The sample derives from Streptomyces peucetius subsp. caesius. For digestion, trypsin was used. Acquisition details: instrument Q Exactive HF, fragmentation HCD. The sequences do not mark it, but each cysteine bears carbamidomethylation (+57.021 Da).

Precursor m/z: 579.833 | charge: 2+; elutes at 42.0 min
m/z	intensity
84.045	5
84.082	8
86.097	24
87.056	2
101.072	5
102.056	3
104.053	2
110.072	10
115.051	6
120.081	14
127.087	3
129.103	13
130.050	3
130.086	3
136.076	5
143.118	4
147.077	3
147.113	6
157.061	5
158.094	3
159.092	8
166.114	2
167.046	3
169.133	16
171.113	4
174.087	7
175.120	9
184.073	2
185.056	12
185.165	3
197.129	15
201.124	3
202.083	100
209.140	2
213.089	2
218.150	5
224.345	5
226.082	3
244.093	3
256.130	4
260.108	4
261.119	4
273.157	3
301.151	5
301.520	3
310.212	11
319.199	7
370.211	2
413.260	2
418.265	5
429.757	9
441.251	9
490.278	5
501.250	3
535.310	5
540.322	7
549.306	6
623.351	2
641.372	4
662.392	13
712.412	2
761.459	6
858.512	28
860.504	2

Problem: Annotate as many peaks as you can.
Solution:
y1: 147.113
y2: 218.150
y3: 319.199
y4: 418.265
y5: 549.306
y6: 662.392
y7: 761.459
y8: 858.512
y8(2+): 429.757
b2: 202.083
b3: 301.151
y1-18: 129.103
y1-17: 130.086
y2-17: 201.124
b2-18: 184.073
b2-17: 185.056
a2: 174.087
a3: 273.157
internal-VP-28: 169.133
internal-VP: 197.129
internal-PVI: 310.212
internal-PVIM: 441.251
internal-PVIMV: 540.322
internal-PVIMVT: 641.372
immonium K-17: 84.082
immonium L/I: 86.097
immonium N: 87.056
immonium M: 104.053

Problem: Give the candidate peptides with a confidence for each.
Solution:
1. SNVPVIMVTAK (0.99)

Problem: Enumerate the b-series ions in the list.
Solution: b2 and b3.

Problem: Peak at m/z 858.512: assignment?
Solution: At m/z 858.512: y8, corresponding to the last 8 residues (PVIMVTAK), charge 1+.